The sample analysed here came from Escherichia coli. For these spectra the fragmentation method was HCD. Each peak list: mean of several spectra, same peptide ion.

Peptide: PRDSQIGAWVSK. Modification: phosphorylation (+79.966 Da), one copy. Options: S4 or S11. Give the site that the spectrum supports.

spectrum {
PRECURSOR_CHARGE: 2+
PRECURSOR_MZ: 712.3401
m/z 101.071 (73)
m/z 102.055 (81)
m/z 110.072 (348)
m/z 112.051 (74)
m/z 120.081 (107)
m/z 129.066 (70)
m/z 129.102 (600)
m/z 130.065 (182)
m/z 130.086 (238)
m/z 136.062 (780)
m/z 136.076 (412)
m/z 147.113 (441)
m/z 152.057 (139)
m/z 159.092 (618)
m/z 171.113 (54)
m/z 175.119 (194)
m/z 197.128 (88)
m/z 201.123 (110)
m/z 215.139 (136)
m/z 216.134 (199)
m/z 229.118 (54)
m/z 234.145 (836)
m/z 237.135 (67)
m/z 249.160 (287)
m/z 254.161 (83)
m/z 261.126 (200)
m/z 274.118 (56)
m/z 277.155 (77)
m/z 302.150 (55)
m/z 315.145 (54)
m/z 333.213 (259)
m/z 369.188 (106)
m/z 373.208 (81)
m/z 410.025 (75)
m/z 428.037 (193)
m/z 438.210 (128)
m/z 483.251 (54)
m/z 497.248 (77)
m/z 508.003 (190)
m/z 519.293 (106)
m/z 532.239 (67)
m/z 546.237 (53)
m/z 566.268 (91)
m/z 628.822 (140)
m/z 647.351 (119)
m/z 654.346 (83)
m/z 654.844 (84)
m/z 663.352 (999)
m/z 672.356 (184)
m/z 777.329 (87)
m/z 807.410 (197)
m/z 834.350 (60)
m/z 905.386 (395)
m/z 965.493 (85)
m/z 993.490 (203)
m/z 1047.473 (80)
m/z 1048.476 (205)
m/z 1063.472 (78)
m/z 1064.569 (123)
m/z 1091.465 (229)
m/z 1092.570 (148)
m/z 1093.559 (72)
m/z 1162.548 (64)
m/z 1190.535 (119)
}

The observation of y2 at 234.145, y3 at 333.213 and b8 at 905.386 is consistent with S4 and inconsistent with S11. Result: site S4, PRDS(+79.97)QIGAWVSK.

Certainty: very high, 99%
Ion assignments: 663.352 is precursor-H3PO4++, 234.145 is y2, 159.092 is imm W, 129.102 is y1-H2O, 147.113 is y1, 905.386 is b8, 333.213 is y3, 130.086 is y1-NH3, 1091.465 is b9, 993.490 is b9-H3PO4, 216.134 is y2-H2O, 807.410 is b8-H3PO4, 438.210 is b4-H3PO4, 1190.535 is b10, 647.351 is y6, 369.188 is b3, 519.293 is y4, 566.268 is b5-H3PO4, 777.329 is b6, 254.161 is b2, 1063.472 is a9, 497.248 is b9-H3PO4++, 101.071 is imm Q, 129.066 is GA internal, 237.135 is b2-NH3, 1162.548 is a10, 834.350 is b7, 171.113 is IG internal, 315.145 is GAW internal, 546.237 is b9++